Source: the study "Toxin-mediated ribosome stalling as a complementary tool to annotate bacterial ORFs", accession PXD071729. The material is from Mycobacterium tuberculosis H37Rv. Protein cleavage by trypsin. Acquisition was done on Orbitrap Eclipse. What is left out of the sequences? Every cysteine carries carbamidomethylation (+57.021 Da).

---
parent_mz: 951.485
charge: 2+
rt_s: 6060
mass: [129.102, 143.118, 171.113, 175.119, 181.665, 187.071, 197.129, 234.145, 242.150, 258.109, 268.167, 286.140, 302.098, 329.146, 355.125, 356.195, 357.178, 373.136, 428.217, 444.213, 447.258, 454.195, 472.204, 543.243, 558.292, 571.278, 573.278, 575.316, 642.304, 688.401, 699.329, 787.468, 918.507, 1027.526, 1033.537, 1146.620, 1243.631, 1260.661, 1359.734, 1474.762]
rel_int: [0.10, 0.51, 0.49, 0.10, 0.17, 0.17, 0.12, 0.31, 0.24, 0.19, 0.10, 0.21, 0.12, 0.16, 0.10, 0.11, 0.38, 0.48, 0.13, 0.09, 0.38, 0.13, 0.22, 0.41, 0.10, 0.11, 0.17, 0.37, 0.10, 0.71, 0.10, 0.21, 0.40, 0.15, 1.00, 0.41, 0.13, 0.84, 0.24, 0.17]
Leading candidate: AVADADVNIDMVLQNVSK
Match confidence: 0.99
Formula: C80H136N22O29S | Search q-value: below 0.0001 | Protein's organism: Mycobacterium tuberculosis | Observed mass: 1900.955 Da
Peak annotations:
ion	m/z
y2	234.15
y4	447.26
y5	575.32
y6	688.40
y7	787.47
y8	918.51
y9	1033.54
y10	1146.62
y11	1260.66
y12	1359.73
y13	1474.76
b2	171.11
b3	242.15
b4	357.18
b5	428.22
b6	543.24
b7	642.30
y1-H2O	129.10
y5-NH3	558.29
y11-NH3	1243.63
a2	143.12
internal AD	187.07
internal ADA	258.11
internal VAD	286.14
internal DAD	302.10
internal DVN	329.15
internal LQN	356.20
internal ADAD	373.14